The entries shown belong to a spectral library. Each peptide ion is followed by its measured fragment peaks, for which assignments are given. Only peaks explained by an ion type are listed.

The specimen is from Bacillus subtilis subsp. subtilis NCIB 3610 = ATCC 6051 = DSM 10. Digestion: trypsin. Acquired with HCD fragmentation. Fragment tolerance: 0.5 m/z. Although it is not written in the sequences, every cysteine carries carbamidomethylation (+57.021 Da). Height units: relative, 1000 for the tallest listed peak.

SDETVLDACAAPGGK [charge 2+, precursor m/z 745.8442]
1. [203.08:160] b2
2. [261.17:75] y3
3. [314.16:63] b3-H2O
4. [332.15:119] b3
5. [340.15:54] y4-H2O
6. [341.17:96] y4-NH3
7. [358.19:1000] y4
8. [359.20:121] y4 iso1
9. [415.14:310] b4-H2O
10. [429.25:169] y5
11. [433.03:151] b4
12. [500.18:83] y6
13. [514.17:120] b5-H2O
14. [532.23:84] b5
15. [660.21:98] y7
16. [661.22:45] y7 iso1
17. [731.26:140] y8
18. [846.27:232] y9
19. [847.33:47] y9 iso1
20. [959.38:282] y10
21. [960.40:90] y10 iso1
22. [1058.52:80] y11
Conf.: 99%

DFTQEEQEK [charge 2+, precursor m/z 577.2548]
1. [235.06:1000] a2
2. [245.11:39] b2-H2O
3. [258.16:117] y2-H2O or y4-H2O^2
4. [263.08:211] b2
5. [276.18:79] y2
6. [346.07:99] b3-H2O
7. [364.05:63] b3
8. [386.11:43] y3-H2O
9. [404.15:77] y3
10. [446.28:123] y7^2
11. [474.14:30] b4-H2O
12. [533.11:161] y4
13. [534.13:34] y4 iso1
14. [568.36:113] prec-H2O^2
15. [644.26:88] y5-H2O
16. [662.24:295] y5
17. [663.28:60] y5 iso1
18. [772.22:39] y6-H2O
19. [773.27:148] y6-NH3
20. [774.21:28] y6-NH3 iso1
21. [790.23:158] y6
22. [791.22:63] y6 iso1
23. [873.29:27] y7-H2O
24. [891.38:398] y7
25. [892.52:134] y7 iso1
Conf.: 99%

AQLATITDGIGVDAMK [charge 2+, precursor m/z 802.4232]
1. [278.24:200] y2
2. [295.09:108] b3-H2O
3. [296.18:130] b3-NH3
4. [313.18:1000] b3
5. [349.16:235] y3
6. [356.25:87] a4
7. [367.18:111] b4-NH3
8. [384.23:197] b4
9. [464.26:500] y4
10. [467.15:186] b5-H2O
11. [485.20:186] b5
12. [563.11:115] y5
13. [581.23:95] b6-NH3
14. [620.22:688] y6
15. [621.21:138] y6 iso1
16. [790.24:615] y8
17. [791.22:147] y8 iso1
18. [905.34:398] y9
19. [906.34:111] y9 iso1
20. [1006.41:914] y10
21. [1007.43:280] y10 iso1
22. [1119.48:374] y11
23. [1120.51:175] y11 iso1
Conf.: 99%

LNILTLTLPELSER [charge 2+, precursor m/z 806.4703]
1. [211.08:144] b2-NH3
2. [228.05:1000] b2
3. [286.07:94] y2-H2O
4. [313.22:87] a3
5. [341.18:535] b3
6. [391.20:85] y3
7. [454.21:144] b4
8. [504.12:131] y4
9. [537.29:163] b5-H2O
10. [730.39:868] y6
11. [731.57:91] y6 iso1
12. [843.41:277] y7
13. [844.50:99] y7 iso1
14. [944.46:624] y8
15. [945.52:163] y8 iso1
16. [1057.59:323] y9
17. [1058.58:140] y9 iso1
18. [1158.59:564] y10
19. [1159.63:186] y10 iso1
Conf.: 99%

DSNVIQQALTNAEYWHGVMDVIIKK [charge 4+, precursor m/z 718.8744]
1. [203.04:225] b2
2. [257.23:307] y2-H2O
3. [275.24:402] y2
4. [299.10:266] b3-H2O
5. [317.14:763] b3
6. [370.20:336] y3-H2O
7. [388.21:689] y3
8. [399.12:230] b4-NH3
9. [416.14:904] b4
10. [417.04:335] b4 iso1
11. [501.26:187] y4
12. [529.09:434] b5
13. [570.48:308] y10^2
14. [600.36:273] y5
15. [744.91:198] y12^2
16. [785.20:242] b7
17. [809.61:376] y13^2
18. [845.42:414] y14^2
19. [856.30:355] b8
20. [902.11:643] y15^2
21. [952.65:1000] y16^2
22. [1002.56:199] y9
23. [1044.85:372] y18^2
Conf.: 99%

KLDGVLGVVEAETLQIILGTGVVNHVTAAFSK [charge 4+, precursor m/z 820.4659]
1. [242.21:512] b2
2. [381.17:458] y3
3. [414.20:591] b4
4. [506.17:479] y5-NH3 or b10^2
5. [513.19:590] b5
6. [656.40:500] b13^2
7. [782.39:691] b8
8. [807.41:1000] y16^2
9. [864.36:590] y17^2
10. [984.74:585] y19^2
11. [1090.58:490] y21-H2O^2
Conf.: 98%